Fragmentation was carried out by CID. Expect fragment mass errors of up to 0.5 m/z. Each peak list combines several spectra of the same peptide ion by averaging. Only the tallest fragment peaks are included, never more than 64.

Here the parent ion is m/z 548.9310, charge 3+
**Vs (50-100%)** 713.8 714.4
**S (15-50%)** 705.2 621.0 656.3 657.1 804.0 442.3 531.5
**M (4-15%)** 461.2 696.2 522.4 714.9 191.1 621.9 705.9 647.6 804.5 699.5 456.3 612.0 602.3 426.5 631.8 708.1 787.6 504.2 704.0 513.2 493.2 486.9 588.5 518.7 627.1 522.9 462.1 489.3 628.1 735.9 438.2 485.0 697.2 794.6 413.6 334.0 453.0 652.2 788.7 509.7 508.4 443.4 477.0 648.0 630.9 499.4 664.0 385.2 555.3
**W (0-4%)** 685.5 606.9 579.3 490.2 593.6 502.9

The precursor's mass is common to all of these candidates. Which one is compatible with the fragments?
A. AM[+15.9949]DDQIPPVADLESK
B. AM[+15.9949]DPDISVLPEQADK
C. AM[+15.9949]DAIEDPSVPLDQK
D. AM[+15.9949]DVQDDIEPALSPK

Choice C (AM[+15.9949]DAIEDPSVPLDQK). Matched b and y ions by option: 4 for A, 5 for B, 11 for C and 7 for D.

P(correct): 98%
Fragment matches: 699.5 y6 | 442.3 y8++ | 621.0 y11++ | 656.3 y12++ | 713.8 y13++ | 334.0 b3 | 612.0 y11-H2O++ | 191.1 a2 | 705.2 y13-H2O++ or y13-NH3++